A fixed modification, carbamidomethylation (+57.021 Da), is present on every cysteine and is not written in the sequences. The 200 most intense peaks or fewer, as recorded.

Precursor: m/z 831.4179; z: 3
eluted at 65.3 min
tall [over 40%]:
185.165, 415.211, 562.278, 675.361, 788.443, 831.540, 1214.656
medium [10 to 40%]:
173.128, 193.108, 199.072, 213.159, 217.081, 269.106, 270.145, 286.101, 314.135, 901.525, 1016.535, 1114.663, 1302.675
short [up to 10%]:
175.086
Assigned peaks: 415.211 [y3]; 562.278 [y4]; 675.361 [y5]; 788.443 [y6]; 901.525 [y7]; 1214.656 [y10]; 213.159 [b2]; 185.165 [a2]; 199.072 [internal-DT-18]; 217.081 [internal-DT]; 269.106 [internal-HM]; 314.135 [internal-PTD]
Peptide: VLDTSESVTMQSPTDILLFHMK
Estimated probability: 0.90
Lower-ranked matches: none found
Modified residues: none
Precursor error: -0.8 ppm
Intensity explained: 72%
Bond coverage: 7 of 21
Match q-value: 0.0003
Source protein: Collagen alpha-2(VI) chain (COL6A2, P12110)
Protein positions: 50-71
Precursor neutral mass: 2491.232 Da

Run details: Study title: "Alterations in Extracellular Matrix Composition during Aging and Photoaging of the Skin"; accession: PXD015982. The sample was prepared from Homo sapiens. Experimental condition: material: skin, inner arm (sun-protected). Digested with trypsin. Spectra were acquired on LTQ Orbitrap Velos.